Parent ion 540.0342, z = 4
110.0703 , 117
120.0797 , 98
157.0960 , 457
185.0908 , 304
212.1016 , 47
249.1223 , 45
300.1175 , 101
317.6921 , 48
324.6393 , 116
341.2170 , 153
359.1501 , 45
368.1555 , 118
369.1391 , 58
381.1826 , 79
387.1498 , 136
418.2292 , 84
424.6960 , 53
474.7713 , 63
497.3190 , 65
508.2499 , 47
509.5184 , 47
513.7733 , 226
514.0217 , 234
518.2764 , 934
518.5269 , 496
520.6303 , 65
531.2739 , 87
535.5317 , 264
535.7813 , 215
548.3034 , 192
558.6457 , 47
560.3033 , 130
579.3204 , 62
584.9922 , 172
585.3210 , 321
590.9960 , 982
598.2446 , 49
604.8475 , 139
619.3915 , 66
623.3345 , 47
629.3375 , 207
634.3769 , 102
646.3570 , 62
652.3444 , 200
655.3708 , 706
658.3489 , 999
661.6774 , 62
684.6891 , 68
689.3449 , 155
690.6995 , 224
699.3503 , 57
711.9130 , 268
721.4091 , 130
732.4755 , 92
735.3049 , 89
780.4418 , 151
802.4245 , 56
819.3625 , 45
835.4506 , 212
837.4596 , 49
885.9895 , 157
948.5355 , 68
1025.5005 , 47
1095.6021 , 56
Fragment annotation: y3 at 341.2170, y4 at 497.3190, y5 at 634.3769, y5²⁺ at 317.6921, y6 at 721.4091, y7 at 835.4506, y7²⁺ at 418.2292, y8 at 948.5355, y8²⁺ at 474.7713, y9 at 1095.6021, y9²⁺ at 548.3034, y10²⁺ at 604.8475, y11²⁺ at 655.3708, y12²⁺ at 711.9130, y13²⁺ at 780.4418, y13³⁺ at 520.6303, y14²⁺ at 837.4596, y14³⁺ at 558.6457, y15²⁺ at 885.9895, y15³⁺ at 590.9960, y16³⁺ at 629.3375, y17³⁺ at 658.3489, y18³⁺ at 690.6995, y18⁴⁺ at 518.2764, b2 at 185.0908, b4 at 387.1498, b6 at 598.2446, b7 at 735.3049, b7²⁺ at 368.1555, b8²⁺ at 424.6960, b4-H2O at 369.1391, b7-H2O²⁺ at 359.1501, a2 at 157.0960, parent-H2O⁴⁺ at 535.5317, parent-NH3⁴⁺ at 535.7813, internal PN at 212.1016, internal PSD at 300.1175, H immonium at 110.0703, F immonium at 120.0797, y18⁴⁺ 13C at 518.5269
Matches: {"SPSDPNHLTIFINSHRPPK": 0.99}
Modifications: none
Theoretical neutral mass: 2156.1127 Da
Precursor mass error: -2.3 ppm
Bonds covered: 16 of 18
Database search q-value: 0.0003
Observed mass: 2156.108 Da
Order taken from the database: P17-K19

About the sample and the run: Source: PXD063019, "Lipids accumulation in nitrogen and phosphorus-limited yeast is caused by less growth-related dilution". Organisms in this study: Yarrowia lipolytica and Rhodotorula toruloides. Sample conditions: strain: IFO0880; material: cells; method: label-free data-dependent acquisition, Orbitrap Fusion Lumos. Proteins were digested with trypsin. The fragments were produced by HCD.